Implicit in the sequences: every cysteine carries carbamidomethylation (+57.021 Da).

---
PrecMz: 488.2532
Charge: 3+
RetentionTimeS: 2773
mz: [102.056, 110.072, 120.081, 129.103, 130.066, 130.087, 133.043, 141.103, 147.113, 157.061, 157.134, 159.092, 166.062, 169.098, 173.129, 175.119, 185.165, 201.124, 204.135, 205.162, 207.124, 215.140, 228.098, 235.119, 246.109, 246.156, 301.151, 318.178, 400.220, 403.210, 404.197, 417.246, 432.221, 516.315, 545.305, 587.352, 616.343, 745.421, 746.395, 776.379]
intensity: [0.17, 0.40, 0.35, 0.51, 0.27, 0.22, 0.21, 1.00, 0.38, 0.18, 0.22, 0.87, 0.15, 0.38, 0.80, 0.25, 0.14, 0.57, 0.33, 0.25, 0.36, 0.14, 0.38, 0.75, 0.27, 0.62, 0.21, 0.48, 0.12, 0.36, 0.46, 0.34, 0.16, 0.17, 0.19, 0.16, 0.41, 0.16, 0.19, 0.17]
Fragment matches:
| m/z | ion |
|---|---|
| 147.113 | y1 |
| 204.135 | y2 |
| 318.178 | y3 |
| 417.246 | y4 |
| 516.315 | y5 |
| 587.352 | y6 |
| 745.421 | y8 |
| 432.221 | y12 3+ |
| 169.098 | b2 |
| 403.210 | b4 |
| 129.103 | y1-H2O |
| 130.087 | y1-NH3 |
| 301.151 | y3-NH3 |
| 400.220 | y4-NH3 |
| 141.103 | a2 |
| 207.124 | internal-PH-CO |
| 235.119 | internal-PH |
| 102.056 | E immonium |
| 110.072 | H immonium |
| 159.092 | W immonium |
Candidate: PAPHWEGTAVVNGK 99%
Modifications: none
Monoisotopic mass: 1461.7365 Da
Error: +0.9 ppm
Share of listed intensity explained: 55%
Bonds covered: 9 of 13
Measured neutral mass: 1461.738 Da
Residues whose order the peaks leave open: P1-A2, P3-H4, W5-E6, G7-T8

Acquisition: Protein cleavage by trypsin. The experiment used Q Exactive as its mass spectrometer.